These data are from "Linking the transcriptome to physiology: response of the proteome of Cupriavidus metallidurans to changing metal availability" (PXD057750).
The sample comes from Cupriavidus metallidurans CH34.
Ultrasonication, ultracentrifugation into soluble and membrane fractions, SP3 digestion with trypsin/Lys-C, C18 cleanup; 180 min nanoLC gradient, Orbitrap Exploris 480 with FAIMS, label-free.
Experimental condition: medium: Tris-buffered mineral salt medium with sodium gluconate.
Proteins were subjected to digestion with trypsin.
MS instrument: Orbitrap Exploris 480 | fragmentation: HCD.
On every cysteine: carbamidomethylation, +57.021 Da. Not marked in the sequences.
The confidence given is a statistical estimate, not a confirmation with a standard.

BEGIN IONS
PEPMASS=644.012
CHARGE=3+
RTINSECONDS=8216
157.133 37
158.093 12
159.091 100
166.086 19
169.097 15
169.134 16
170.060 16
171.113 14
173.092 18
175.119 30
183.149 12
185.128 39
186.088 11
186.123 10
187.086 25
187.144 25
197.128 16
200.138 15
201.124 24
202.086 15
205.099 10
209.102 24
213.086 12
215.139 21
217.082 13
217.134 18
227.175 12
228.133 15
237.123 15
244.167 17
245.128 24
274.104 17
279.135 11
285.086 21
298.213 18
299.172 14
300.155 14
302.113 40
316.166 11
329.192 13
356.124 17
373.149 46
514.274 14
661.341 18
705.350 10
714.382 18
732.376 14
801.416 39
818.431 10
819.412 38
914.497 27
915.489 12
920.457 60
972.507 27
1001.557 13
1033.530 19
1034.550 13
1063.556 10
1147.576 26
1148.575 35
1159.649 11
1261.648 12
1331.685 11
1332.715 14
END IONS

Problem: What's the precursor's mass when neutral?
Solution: 1929.014 Da = 3 × (m/z − 1.00728).

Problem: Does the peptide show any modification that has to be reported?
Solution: Nope.

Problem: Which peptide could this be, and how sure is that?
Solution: WDAIIAINLTSAFHTTR [confident, 99%]

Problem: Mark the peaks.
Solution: y1-NH3 at 158.093, immonium W at 159.091, y1 at 175.119, internal-AII at 298.213, internal-AIN at 299.172, internal-DAI at 300.155, b2 at 302.113, b3 at 373.149, y4 at 514.274, y5 at 661.341, y6 at 732.376, y7 at 819.412, y8 at 920.457, y9 at 1033.530, y10 at 1147.576, y10 isotope at 1148.575, y12 at 1331.685

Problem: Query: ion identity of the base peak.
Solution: m/z 159.091, ion immonium W, the immonium ion of tryptophan.

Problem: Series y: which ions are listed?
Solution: y1, y4, y5, y6, y7, y8, y9, y10 and y12.